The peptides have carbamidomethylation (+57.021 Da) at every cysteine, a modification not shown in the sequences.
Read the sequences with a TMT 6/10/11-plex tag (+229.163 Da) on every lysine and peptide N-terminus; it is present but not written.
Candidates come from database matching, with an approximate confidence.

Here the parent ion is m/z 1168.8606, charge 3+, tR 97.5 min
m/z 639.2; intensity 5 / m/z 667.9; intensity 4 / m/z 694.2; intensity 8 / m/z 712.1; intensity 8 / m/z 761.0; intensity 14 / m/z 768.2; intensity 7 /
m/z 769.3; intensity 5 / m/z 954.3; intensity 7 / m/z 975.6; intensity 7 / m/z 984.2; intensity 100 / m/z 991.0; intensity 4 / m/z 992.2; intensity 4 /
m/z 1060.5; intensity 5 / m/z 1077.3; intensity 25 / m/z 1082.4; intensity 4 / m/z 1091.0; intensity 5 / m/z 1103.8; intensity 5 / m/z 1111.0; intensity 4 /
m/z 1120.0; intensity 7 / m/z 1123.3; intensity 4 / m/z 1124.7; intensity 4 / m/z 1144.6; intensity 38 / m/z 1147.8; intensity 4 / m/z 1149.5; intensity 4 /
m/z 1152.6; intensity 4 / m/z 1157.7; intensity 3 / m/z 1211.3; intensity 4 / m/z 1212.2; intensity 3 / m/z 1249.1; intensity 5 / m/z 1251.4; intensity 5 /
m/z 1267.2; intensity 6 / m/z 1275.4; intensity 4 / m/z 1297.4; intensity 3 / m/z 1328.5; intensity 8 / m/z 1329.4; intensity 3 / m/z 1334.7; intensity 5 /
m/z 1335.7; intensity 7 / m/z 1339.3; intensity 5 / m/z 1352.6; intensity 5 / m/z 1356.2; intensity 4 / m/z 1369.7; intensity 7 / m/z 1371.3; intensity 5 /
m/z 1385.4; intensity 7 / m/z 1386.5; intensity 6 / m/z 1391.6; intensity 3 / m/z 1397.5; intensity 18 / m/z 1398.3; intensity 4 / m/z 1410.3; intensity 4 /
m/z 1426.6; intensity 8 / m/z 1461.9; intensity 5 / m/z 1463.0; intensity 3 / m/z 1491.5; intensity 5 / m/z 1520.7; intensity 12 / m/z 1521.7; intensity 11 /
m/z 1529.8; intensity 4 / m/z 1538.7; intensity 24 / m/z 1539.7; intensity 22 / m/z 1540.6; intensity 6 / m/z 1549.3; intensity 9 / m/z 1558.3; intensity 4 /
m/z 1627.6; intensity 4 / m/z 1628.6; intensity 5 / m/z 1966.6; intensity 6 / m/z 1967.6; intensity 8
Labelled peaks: 639.2 y5 | 694.2 b4-H2O | 712.1 b4 | 768.2 y6 | 954.3 y7 | 984.2 y16^2 | 1060.5 b16^2 | 1077.3 y17^2 | 1082.4 y8 | 1103.8 b17^2 | 1123.3 b8 | 1211.3 y9 | 1251.4 b9 | 1352.6 b10 | 1385.4 y11 | 1386.5 y11+i | 1397.5 y23^2 | 1520.7 b11-H2O | 1521.7 b11-H2O+i | 1538.7 b11 | 1539.7 b11+i | 1627.6 y13 | 1966.6 y16 | 1967.6 y16+i
Peptide: S[Phospho]PSMPSLNQTWPELNQSSEQWETFSER
Reliability: highly likely
Lower-ranked matches: SPS[Phospho]MPSLNQTWPELNQSSEQWETFSER (less likely)
Positional isomers that this scan does not fully resolve.
Modifications: phosphorylation on S1; Formula: C146[13C]4H224N38[15N]O54PS; Monoisotopic mass: 3503.5544 Da; Precursor error: +1.6 ppm; Share of listed intensity explained: 57%; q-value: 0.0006; Taxon: Homo sapiens; Observed mass: 3503.560 Da; Stretches of unproven order: S1-M4, P5-N8, P12-L14, N15-Q16, T23-R27

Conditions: Source species: Homo sapiens. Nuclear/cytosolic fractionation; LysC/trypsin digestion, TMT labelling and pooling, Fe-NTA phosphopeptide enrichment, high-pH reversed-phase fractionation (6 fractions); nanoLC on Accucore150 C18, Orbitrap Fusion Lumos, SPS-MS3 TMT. Conditions of this sample: strain: HEK293T; material: cells; extract: phosphopeptide enrichment (Fe-NTA); fraction: 6. Digestion protease: trypsin. Recorded with CID fragmentation (instrument: Orbitrap Fusion Lumos). Fragment m/z values are accurate only to about 0.5.